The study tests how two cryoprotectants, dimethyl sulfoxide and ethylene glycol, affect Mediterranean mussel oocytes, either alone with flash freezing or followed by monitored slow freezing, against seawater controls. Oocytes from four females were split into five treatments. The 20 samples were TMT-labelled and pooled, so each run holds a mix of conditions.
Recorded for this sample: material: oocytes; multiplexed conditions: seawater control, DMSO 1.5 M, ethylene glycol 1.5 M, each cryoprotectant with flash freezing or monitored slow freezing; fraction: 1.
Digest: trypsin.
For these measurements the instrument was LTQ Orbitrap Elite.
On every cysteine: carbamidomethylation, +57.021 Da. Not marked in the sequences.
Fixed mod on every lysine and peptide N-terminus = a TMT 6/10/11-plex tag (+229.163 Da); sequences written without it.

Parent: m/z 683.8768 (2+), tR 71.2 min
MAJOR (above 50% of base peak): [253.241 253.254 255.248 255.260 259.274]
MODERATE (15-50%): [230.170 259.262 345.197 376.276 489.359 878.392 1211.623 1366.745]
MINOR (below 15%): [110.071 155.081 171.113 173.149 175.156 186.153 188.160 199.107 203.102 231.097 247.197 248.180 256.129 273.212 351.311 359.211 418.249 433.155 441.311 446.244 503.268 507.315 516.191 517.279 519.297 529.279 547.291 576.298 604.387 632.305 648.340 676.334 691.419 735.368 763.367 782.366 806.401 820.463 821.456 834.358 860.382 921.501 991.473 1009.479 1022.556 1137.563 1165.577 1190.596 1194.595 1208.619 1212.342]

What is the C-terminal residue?
Lysine, symbol K.

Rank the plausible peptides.
DTTESDIK
Probability: 0.99

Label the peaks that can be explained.
| m/z | ion |
|---|---|
| 376.276 | y1 |
| 489.359 | y2 |
| 604.387 | y3 |
| 691.419 | y4 |
| 820.463 | y5 |
| 921.501 | y6 |
| 1022.556 | y7 |
| 345.197 | b1 |
| 446.244 | b2 |
| 547.291 | b3 |
| 676.334 | b4 |
| 763.367 | b5 |
| 878.392 | b6 |
| 991.473 | b7 |
| 503.268 | y7-NH3++ |
| 529.279 | b3-H2O |
| 860.382 | b6-H2O |
| 418.249 | a2 |
| 519.297 | a3 |
| 648.340 | a4 |
| 735.368 | a5 |
| 1366.745 | precursor |
| 433.155 | int(TESD) |
| 230.170 | tag ion |

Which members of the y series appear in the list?
y1, y2, y3, y4, y5, y6 and y7.

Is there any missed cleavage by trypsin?
Count: 0.